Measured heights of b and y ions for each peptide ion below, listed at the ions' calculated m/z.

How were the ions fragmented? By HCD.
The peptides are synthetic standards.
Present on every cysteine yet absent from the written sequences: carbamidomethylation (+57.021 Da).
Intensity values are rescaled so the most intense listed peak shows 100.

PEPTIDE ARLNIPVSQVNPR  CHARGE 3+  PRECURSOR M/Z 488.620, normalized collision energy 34
```
#1 175.1190,6 = y1
#2 228.1455,3 = b2
#3 272.1717,13 = y2
#4 284.6819,3 = b5^2+
#5 333.2083,17 = b6^2+
#6 386.2146,18 = y3
#7 426.2585,1 = b8^2+
#8 448.7511,7 = y8^2+
#9 455.2725,42 = b4
#10 485.2831,32 = y4
#11 568.3566,100 = b5
#12 613.3416,17 = y5
#13 700.3737,88 = y6
#14 764.4777,12 = b7
#15 799.4421,14 = y7
#16 851.5098,2 = b8
#17 896.4948,10 = y8
#18 979.5684,3 = b9
```

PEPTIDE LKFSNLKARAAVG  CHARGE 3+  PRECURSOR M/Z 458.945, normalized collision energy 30
```
#1 175.1077,3 = y2
#2 242.1863,7 = b2
#3 246.1448,2 = y3
#4 336.7112,2 = y7^2+
#5 389.2547,2 = b3
#6 393.2532,2 = y8^2+
#7 450.2747,6 = y9^2+
#8 473.2831,3 = y5
#9 493.7907,15 = y10^2+
#10 544.3202,24 = y6
#11 565.3456,1 = b10^2+
#12 567.3250,100 = y11^2+
#13 590.3297,3 = b5
#14 600.8642,4 = b11^2+
#15 631.3724,46 = y12^2+
#16 672.4152,14 = y7
#17 785.4992,4 = y8
#18 899.5421,3 = y9
#19 986.5742,3 = y10
```

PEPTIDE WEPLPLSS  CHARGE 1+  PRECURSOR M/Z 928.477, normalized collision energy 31
```
#1 193.0819,5 = y2
#2 316.1292,43 = b2
#3 403.2187,100 = y4
#4 413.1819,17 = b3
#5 516.3028,4 = y5
#6 526.2660,12 = b4
#7 613.3555,25 = y6
#8 736.4028,3 = b6
```

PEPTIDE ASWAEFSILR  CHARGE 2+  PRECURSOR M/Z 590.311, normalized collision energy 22
```
#1 159.0764,9 = b2
#2 175.1190,10 = y1
#3 288.2030,12 = y2
#4 345.1557,23 = b3
#5 401.2871,9 = y3
#6 416.1928,24 = b4
#7 488.3191,28 = y4
#8 511.2769,100 = y8^2+
#9 545.2354,15 = b5
#10 554.7929,11 = y9^2+
#11 635.3875,53 = y5
#12 692.3038,5 = b6
#13 764.4301,72 = y6
#14 779.3359,2 = b7
#15 835.4672,75 = y7
#16 892.4199,1 = b8
#17 1005.5040,2 = b9
#18 1021.5466,14 = y8
```

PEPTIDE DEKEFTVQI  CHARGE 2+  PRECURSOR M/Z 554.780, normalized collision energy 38
```
#1 132.1019,100 = y1
#2 245.0768,31 = b2
#3 260.1605,42 = y2
#4 373.1718,29 = b3
#5 375.6689,5 = b6^2+
#6 502.2144,90 = b4
#7 649.2828,41 = b5
#8 750.3304,59 = b6
#9 849.3989,12 = b7
```

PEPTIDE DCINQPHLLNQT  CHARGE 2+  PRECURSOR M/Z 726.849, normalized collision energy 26
```
#1 120.0655,3 = y1
#2 248.1241,12 = y2
#3 276.0649,100 = b2
#4 362.1670,13 = y3
#5 389.1489,27 = b3
#6 475.2511,2 = y4
#7 489.7267,2 = b8^2+
#8 503.1919,18 = b4
#9 546.2687,1 = b9^2+
#10 588.3351,3 = y5
#11 589.3198,4 = y10^2+
#12 603.2902,8 = b10^2+
#13 631.2504,29 = b5
#14 667.3195,20 = b11^2+
#15 669.3351,3 = y11^2+
#16 725.3940,7 = y6
#17 822.4468,76 = y7
#18 865.3621,3 = b7
#19 950.5054,13 = y8
#20 978.4462,10 = b8
#21 1064.5483,44 = y9
#22 1091.5303,24 = b9
#23 1177.6324,17 = y10
#24 1205.5731,16 = b10
```

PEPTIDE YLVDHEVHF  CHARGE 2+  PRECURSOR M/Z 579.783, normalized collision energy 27
```
#1 166.0863,37 = y1
#2 277.1547,71 = b2
#3 303.1452,38 = y2
#4 441.7089,57 = y7^2+
#5 497.2431,61 = b8^2+
#6 498.2509,38 = y8^2+
#7 668.3151,15 = y5
#8 757.3515,21 = b6
#9 783.3420,48 = y6
#10 856.4199,36 = b7
#11 882.4105,100 = y7
#12 993.4789,15 = b8
```

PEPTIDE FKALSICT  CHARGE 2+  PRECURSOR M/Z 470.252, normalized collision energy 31
```
#1 120.0655,62 = y1
#2 276.1707,26 = b2
#3 280.0962,100 = y2
#4 347.2078,16 = b3
#5 393.1802,2 = y3
#6 460.2918,12 = b4
#7 547.3239,38 = b5
#8 660.4079,33 = b6
#9 792.4284,6 = y7
#10 820.4386,4 = b7
```